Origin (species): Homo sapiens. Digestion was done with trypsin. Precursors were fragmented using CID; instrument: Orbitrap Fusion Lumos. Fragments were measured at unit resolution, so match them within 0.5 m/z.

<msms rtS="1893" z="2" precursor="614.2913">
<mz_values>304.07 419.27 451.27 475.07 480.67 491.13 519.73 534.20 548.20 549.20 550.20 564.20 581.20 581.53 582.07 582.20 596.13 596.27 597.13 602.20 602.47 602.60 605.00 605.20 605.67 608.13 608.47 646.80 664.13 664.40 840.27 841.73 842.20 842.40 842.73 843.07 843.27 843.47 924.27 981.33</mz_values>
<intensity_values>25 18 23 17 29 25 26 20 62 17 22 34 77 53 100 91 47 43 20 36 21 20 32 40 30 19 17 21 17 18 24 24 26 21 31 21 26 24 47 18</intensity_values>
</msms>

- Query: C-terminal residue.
  Asparagine, i.e. N.

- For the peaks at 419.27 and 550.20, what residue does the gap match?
  Taking the difference yields 130.93, in agreement with methionine (M), residue mass 131.04.

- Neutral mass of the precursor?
  Take the m/z, subtract 1.00728, multiply what remains by 2, and you get 1226.568 Da.

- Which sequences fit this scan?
  (+304.21)-NMGGPYGGGN
Estimated confidence: confident, 99%
Alternatives: none found

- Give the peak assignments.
  b6	924.27
prec-H2O 2+	605.20
y6	564.20
y4	304.07
b2	550.20
b7	981.33
b4	664.40
b1	419.27